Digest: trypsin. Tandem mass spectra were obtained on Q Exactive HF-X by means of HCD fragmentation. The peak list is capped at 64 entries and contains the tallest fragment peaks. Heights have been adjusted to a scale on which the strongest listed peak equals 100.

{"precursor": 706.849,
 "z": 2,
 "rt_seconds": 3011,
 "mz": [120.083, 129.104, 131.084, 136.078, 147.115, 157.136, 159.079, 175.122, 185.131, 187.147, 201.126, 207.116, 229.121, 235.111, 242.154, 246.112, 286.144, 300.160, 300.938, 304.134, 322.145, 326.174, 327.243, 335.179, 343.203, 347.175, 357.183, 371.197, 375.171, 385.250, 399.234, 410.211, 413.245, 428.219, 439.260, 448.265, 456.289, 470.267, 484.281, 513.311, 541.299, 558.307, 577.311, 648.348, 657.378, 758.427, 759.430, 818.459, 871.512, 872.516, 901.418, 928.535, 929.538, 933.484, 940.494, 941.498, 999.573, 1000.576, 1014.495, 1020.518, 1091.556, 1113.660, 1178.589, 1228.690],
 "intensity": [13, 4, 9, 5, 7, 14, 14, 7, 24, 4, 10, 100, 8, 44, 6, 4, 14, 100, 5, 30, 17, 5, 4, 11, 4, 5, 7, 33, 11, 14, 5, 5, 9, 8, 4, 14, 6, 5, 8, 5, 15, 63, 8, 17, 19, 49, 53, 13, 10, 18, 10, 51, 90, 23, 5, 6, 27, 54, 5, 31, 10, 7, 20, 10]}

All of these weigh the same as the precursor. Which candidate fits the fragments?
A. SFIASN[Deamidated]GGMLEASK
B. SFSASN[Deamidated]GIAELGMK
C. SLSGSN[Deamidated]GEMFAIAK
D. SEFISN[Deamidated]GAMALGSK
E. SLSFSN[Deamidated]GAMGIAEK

Option B. Matched b and y ion counts: 3 for A, 12 for B, 2 for C, 1 for D and 3 for E.

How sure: 0.99
Peak annotations: 300.160 internal ELG; 207.116 a2+; 235.111 b2+; 371.197 internal GIAE; 1020.518 y10+; 304.134 b3-H2O+; 933.484 y9+; 1178.589 y12+; 322.145 b3+; 648.348 y6+; 448.265 y4+; 286.144 internal N[Deamidated]GI; 818.459 y8+; 120.083 immonium F; 335.179 y3+; 375.171 b4-H2O+; 1091.556 y11+; 577.311 y5+; 147.115 y1+; 357.183 internal N[Deamidated]GIA; 242.154 internal GIA; 246.112 internal SAS; 129.104 y1-H2O+